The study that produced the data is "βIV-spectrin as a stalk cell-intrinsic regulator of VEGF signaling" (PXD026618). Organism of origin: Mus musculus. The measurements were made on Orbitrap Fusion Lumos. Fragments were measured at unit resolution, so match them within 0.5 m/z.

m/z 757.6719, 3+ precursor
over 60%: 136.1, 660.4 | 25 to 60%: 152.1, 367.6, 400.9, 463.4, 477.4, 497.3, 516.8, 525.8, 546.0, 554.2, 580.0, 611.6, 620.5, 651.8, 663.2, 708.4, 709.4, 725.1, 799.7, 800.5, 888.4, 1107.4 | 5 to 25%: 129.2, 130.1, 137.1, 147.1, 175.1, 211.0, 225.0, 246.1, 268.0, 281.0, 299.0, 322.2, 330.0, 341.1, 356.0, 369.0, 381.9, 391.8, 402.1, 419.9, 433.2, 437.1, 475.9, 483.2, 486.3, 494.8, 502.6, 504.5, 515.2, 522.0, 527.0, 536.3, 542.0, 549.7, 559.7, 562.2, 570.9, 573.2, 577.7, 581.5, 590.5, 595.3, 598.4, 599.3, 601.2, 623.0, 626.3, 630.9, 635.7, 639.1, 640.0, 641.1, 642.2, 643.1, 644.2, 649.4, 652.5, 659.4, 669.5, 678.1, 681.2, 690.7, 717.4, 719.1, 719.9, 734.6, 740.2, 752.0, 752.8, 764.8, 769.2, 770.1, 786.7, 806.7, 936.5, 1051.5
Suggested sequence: LRS[Phospho]VSEDSPLGYSHTEGNSR
Match probability: 70%
Other contenders: LRSVS[Phospho]EDSPLGYSHTEGNSR, probability 15%; LRSVSEDS[Phospho]PLGYSHTEGNSR, probability 10%
The site of the modification is ambiguous.
Protein: Probable ubiquitin carboxyl-terminal hydrolase MINDY-4 (Mindy4, Q3UQI9)
Explained peaks for the leading candidate: imm. Y 136.1, y1 175.1, y7 2+ 400.9, y4 433.2, b3 437.1, b4 536.3, y10 2+ 554.2, y5 562.2, b11 2+ 611.6, y12 2+ 659.4, y6 663.2, p-H3PO4 3+ 725.1, y7 800.5, b9 1051.5, y10 1107.4